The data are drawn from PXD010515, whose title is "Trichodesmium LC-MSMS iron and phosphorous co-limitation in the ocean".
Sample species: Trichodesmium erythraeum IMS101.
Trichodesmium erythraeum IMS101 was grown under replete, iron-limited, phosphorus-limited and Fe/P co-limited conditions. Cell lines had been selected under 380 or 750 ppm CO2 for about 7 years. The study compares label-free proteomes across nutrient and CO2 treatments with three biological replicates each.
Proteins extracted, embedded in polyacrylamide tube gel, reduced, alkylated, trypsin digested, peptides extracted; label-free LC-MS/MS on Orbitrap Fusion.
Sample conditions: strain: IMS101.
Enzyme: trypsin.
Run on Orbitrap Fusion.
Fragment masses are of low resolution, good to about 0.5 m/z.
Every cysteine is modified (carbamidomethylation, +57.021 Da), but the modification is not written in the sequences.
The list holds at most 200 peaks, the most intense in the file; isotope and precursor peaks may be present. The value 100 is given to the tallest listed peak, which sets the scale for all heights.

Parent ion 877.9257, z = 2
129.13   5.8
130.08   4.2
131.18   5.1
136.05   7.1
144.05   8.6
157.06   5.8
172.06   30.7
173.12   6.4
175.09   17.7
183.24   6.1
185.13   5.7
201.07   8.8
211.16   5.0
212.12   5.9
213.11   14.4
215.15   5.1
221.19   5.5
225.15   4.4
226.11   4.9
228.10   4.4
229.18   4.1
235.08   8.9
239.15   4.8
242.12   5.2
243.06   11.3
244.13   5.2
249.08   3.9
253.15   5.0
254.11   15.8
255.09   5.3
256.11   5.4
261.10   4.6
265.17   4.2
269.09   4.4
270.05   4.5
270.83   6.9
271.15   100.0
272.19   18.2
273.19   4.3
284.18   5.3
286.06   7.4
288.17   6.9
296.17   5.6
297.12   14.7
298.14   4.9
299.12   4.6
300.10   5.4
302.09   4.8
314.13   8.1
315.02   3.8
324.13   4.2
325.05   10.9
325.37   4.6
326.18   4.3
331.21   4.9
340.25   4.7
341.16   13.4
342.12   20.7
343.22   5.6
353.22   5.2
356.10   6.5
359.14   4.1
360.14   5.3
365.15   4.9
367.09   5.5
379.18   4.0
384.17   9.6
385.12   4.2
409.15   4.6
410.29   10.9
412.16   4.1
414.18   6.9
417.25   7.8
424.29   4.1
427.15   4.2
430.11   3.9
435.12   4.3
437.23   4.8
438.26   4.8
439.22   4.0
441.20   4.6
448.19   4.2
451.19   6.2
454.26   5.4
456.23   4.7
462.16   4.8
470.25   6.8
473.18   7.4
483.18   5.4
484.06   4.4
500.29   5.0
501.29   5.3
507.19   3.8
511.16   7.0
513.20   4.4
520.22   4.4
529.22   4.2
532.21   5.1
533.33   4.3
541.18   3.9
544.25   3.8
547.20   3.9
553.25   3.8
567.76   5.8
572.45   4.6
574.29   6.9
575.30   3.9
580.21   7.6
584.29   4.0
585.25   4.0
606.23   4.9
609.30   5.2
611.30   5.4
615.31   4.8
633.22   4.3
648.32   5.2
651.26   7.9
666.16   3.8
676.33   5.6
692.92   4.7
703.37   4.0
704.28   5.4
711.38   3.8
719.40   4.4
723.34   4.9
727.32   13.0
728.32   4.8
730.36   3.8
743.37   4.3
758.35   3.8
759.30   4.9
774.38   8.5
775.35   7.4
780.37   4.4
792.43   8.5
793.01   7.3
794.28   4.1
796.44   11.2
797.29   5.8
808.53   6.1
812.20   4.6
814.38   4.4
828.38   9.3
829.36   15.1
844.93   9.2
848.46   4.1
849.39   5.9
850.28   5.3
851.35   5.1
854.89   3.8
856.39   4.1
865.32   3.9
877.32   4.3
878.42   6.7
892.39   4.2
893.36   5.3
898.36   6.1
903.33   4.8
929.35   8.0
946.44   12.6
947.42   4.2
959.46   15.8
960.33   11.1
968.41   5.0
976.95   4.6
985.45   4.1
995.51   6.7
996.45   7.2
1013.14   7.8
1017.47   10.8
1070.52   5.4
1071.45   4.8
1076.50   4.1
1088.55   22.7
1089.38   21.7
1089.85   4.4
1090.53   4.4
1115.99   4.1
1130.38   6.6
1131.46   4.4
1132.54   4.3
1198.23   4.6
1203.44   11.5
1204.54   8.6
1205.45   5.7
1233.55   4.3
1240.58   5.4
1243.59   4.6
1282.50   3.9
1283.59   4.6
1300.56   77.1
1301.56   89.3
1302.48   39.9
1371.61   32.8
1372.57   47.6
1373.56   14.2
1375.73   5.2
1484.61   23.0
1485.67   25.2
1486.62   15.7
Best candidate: NGVIAPDEMTFEYLR
How sure: 99%
Competing matches: none
Bond coverage: 13 of 14; Source protein: Homoaconitate hydratase family protein (Tery_2728, Q111B2); Protein's organism: Trichodesmium erythraeum; Residues whose order the peaks leave open: N1-G2
Identified fragments:
Imm-Y 136.05
a(2) 144.05
y(1)-H2O 157.06
b(2) 172.06
y(1) 175.09
a(3) 243.06
b(3)-H2O 253.15
b(3)-NH3 254.11
b(3) 271.15
y(2) 288.17
b(4) 384.17
b(5)-H2O 437.23
b(5)-NH3 438.26
y(3) 451.19
y(4) 580.21
y(5) 727.32
y(5)+i 728.32
y(13)^2 792.43
b(8) 796.44
b(8)+i 797.29
y(6) 828.38
y(7) 959.46
y(7)+i 960.33
y(8)-H2O 1070.52
y(8) 1088.55
y(9) 1203.44
y(9)+i 1204.54
y(10)-NH3 1283.59
y(10) 1300.56
y(11) 1371.61
y(12) 1484.61
y(12)+i 1485.67